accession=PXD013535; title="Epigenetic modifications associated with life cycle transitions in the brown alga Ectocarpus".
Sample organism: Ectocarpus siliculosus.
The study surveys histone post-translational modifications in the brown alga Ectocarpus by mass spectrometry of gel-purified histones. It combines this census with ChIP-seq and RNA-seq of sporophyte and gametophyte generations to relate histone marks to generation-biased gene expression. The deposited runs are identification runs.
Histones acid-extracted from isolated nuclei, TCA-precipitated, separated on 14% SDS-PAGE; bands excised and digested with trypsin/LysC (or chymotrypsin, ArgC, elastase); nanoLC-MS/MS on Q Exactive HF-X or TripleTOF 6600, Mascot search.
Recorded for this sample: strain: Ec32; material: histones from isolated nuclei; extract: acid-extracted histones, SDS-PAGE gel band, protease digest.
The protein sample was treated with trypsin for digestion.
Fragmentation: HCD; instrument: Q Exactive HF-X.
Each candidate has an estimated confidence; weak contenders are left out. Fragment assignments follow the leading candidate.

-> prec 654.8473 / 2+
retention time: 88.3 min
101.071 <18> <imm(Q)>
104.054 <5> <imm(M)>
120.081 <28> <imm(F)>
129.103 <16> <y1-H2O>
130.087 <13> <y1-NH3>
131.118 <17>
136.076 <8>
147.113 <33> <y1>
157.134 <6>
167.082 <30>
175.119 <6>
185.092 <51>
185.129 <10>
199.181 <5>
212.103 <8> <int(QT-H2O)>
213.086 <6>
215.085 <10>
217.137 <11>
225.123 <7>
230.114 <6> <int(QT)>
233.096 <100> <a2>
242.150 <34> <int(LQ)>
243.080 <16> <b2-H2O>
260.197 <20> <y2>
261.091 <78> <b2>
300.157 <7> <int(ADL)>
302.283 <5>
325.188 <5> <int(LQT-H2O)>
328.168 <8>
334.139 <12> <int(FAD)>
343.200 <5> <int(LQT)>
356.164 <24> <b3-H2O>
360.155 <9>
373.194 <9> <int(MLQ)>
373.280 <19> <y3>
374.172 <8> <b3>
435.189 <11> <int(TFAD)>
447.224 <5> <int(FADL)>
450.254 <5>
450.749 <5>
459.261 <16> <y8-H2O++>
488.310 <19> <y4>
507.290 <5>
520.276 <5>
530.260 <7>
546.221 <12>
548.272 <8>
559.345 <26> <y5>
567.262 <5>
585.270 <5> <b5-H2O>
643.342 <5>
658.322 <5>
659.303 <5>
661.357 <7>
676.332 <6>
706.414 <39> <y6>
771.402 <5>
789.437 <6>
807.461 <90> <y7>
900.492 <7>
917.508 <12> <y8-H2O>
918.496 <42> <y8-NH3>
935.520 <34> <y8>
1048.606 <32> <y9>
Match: EMLQTFADLLK - 0.99
Molecular formula: C59H97N13O18S
Theoretical neutral mass: 1307.6795 Da
Error: +0.4 ppm
Matched intensity: 74%
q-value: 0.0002
Protein's organism: Ectocarpus siliculosus
Order not fixed by the main ion series: E1-M2